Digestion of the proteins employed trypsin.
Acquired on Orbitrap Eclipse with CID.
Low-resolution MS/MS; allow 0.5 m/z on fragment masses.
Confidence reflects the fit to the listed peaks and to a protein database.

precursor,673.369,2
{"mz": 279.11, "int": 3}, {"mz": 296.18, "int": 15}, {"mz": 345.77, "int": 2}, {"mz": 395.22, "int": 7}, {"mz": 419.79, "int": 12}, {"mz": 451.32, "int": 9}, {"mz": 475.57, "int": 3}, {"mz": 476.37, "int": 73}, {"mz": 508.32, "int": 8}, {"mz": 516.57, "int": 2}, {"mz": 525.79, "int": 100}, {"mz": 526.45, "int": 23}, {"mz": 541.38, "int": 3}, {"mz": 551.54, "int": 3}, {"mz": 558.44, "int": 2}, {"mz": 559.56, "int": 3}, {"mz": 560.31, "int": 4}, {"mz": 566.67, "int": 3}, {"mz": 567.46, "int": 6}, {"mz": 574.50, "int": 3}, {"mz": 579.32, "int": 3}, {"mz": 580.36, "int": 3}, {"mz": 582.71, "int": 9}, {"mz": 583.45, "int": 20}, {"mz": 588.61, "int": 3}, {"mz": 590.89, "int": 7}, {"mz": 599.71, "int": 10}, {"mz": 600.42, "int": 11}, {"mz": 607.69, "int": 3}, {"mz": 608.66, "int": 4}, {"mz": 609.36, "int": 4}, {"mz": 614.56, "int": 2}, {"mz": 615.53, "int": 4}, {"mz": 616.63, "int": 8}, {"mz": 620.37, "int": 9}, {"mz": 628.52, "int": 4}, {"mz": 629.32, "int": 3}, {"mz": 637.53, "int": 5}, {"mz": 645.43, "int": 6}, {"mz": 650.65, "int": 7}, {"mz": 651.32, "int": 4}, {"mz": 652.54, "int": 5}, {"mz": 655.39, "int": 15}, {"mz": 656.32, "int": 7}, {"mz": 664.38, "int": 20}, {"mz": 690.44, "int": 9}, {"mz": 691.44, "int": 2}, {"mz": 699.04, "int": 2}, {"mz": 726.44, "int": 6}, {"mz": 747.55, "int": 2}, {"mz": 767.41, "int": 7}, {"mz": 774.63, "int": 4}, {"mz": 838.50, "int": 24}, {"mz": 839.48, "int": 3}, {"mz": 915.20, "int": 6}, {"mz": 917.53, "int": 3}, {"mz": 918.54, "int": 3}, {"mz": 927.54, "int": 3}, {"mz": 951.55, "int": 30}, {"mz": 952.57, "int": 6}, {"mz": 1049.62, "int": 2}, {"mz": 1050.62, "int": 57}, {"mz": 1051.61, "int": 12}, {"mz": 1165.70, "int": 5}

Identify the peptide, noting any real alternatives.
[TMTpro]-DTVFALVNY, almost certain, 99%

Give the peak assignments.
y2+ (296.18) | y3+ (395.22) | y4+ (508.32) | y5+ (579.32) | y6+ (726.44) | b3+ (620.37) | b4+ (767.41) | b5+ (838.50) | b6+ (951.55) | b7+ (1050.62) | y2-NH3+ (279.11) | precursor-H2O++ (664.38) | b5+ 13C (839.48) | b6+ 13C (952.57) | b7+ 13C (1051.61)

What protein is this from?
Alpha-1-antitrypsin (SERPINA1, P01009), residues 203 to 211.

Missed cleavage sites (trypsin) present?
Count: 0.

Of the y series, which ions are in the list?
y2, y3, y4, y5 and y6.